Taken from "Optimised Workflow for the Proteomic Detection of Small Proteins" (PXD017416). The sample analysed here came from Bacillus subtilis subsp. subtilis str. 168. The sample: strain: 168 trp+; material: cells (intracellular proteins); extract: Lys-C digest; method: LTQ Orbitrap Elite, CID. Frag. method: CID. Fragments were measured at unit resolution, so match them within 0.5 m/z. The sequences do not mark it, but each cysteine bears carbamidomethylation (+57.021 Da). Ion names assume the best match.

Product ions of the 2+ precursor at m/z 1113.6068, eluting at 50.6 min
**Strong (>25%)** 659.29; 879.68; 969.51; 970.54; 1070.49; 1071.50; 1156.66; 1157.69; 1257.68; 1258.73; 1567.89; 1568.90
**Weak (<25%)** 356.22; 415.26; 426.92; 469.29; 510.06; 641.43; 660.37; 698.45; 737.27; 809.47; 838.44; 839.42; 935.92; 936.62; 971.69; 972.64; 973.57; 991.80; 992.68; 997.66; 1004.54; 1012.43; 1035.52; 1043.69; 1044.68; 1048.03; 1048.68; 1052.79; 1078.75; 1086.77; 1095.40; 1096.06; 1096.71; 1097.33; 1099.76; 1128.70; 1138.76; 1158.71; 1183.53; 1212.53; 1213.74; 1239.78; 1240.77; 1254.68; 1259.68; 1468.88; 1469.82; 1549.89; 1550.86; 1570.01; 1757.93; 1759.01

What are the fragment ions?
659.29: y6, 969.51: y9, 1070.49: y10, 1183.53: y11, 1254.68: y12, 1757.93: y16, 879.68: y16^2+, 935.92: y17^2+, 992.68: y18^2+, 356.22: b3, 469.29: b4, 809.47: b7, 972.64: b8, 1043.69: b9, 1156.66: b10, 1257.68: b11, 1468.88: b13, 1567.89: b14, 997.66: b18^2+, 1048.03: b19^2+, 415.26: y4-18, 641.43: y6-18, 1138.76: b10-18, 1239.78: b11-18, 1549.89: b14-18, 1128.70: a10, 660.37: y6 isotope, 970.54: y9 isotope, 973.57: b8 isotope, 1044.68: b9 isotope, 1071.50: y10 isotope, 1157.69: b10 isotope, 1258.73: b11 isotope, 1469.82: b13 isotope, 1568.90: b14 isotope, 1759.01: y16 isotope

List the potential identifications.
- ELLIPRSYAITPNVPEAETL | 99%

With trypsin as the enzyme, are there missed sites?
Missed after R6; count 1.

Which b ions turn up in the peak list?
b3, b4, b7, b8, b9, b10, b11, b13, b14, b18 and b19.